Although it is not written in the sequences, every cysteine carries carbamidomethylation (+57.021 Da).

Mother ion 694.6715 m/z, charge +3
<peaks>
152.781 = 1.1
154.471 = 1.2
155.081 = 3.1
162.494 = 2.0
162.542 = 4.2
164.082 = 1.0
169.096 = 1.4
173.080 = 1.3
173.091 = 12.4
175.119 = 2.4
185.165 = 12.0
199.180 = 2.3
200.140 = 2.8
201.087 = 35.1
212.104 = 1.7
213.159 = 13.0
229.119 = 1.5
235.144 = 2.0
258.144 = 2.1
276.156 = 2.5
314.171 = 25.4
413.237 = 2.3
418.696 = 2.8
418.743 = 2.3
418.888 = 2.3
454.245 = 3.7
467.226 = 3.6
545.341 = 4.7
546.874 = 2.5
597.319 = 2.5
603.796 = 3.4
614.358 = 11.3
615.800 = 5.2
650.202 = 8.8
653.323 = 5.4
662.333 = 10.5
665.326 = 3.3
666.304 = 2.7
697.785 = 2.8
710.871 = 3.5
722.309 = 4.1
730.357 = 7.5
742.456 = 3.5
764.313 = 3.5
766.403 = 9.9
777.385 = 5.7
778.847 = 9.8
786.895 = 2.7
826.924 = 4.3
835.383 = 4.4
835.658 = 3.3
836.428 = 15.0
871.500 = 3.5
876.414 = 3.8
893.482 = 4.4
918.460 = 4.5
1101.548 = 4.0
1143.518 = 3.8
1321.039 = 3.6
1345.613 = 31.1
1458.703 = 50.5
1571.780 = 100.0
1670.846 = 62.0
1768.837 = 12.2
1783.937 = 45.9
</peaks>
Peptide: AEIVLIDEDDEKS[+79.9663]LREK (confident)
PTMs: phosphorylation on S13
Calculated mass: 2080.9929 Da
Error: -0.1 ppm
Bonds covered: 7 of 16
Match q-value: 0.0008
Observed mass: 2080.993 Da
Residues whose order the peaks leave open: A1-E2, D7-S13, L14-R15, E16-K17
Fragment assignments:
m/z 1571.78: y13-H3PO4
m/z 1670.85: y14-H3PO4
m/z 1458.70: y12-H3PO4
m/z 1783.94: y15-H3PO4
m/z 201.09: b2
m/z 1345.61: y11-H3PO4
m/z 314.17: b3
m/z 213.16: internal IV
m/z 173.09: a2
m/z 1768.84: y14
m/z 185.17: internal IV-CO
m/z 614.36: y5-H3PO4
m/z 778.85: y12(2+)
m/z 615.80: y10-H3PO4(2+)
m/z 545.34: y4
m/z 835.38: y13(2+)
m/z 722.31: y11(2+)
m/z 1101.55: y9-H3PO4
m/z 876.41: y14-NH3(2+)
m/z 871.50: y7-H3PO4
m/z 742.46: y6-H3PO4
m/z 276.16: y2
m/z 413.24: b4
m/z 258.14: y2-H2O
m/z 229.12: internal ID

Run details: The sample is from Carassius carassius. Recorded for this sample: material: brain; extract: phosphopeptides (TiO2 enrichment). Protein cleavage by trypsin. These spectra were measured on Q Exactive.